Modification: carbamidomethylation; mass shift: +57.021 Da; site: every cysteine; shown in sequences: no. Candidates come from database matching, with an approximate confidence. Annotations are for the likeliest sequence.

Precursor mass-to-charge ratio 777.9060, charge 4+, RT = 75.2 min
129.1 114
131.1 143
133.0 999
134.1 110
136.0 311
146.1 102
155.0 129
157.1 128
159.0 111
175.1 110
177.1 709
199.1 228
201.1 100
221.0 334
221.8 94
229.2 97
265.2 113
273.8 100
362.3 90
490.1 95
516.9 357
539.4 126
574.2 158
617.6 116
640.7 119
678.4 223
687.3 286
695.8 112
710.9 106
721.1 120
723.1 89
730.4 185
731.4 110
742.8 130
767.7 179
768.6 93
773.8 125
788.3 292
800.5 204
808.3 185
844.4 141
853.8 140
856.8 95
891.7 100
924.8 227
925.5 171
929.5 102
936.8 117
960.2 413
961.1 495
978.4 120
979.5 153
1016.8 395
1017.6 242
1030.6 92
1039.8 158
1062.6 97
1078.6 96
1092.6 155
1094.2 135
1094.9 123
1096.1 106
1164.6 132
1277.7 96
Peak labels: no ion series assigned
Interpretation: no confident match
Precursor neutral mass: 3107.595 Da

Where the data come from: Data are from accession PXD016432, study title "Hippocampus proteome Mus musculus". Sample: Mus musculus. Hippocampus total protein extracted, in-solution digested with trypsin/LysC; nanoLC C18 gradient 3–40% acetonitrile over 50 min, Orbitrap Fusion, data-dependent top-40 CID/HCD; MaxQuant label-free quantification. enzyme=trypsin. Acquired on Orbitrap Fusion ETD with HCD. Low-resolution MS/MS; allow 0.5 m/z on fragment masses.